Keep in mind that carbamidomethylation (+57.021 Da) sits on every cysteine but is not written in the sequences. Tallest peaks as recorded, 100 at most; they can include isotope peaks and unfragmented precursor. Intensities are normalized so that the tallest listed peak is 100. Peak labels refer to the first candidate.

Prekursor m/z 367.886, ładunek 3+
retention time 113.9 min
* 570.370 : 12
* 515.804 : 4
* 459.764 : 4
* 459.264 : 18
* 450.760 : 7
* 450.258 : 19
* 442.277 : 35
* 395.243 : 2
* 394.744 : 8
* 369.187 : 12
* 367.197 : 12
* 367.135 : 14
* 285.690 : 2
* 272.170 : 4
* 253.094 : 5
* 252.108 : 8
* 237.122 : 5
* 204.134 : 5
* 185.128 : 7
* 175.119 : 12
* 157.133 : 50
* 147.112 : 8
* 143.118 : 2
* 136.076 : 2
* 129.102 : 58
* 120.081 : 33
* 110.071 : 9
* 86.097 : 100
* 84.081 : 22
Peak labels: 175.12 -> y1 | 272.17 -> y2 | 442.28 -> y4 | 570.37 -> y5 | 285.69 -> y5++ | 394.74 -> y7++ | 459.26 -> y8++ | 515.80 -> y9++ | 185.13 -> b2 | 450.26 -> y8-H2O++ | 157.13 -> a2 | 84.08 -> imm. K-NH3 | 86.10 -> imm. L/I | 120.08 -> imm. F | 395.24 -> y7++ M+1 | 450.76 -> y8-H2O++ M+1 | 459.76 -> y8++ M+1
Possible identities:
1. ALEAFKGLPR | 0.70
2. AIEAFKGLPR | 0.30
I/L variants: identical fragment masses.

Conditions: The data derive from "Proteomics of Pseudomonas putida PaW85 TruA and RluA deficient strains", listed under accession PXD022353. The sample analysed here came from Pseudomonas putida KT2440. The sample: strain: PaW85 (KT2440 isogenic); material: whole cells; genotype: truA deletion; medium: M9 glucose + casamino acids; time: mid-log phase. Proteolytic enzyme: trypsin. Analysis was carried out on LTQ Orbitrap XL.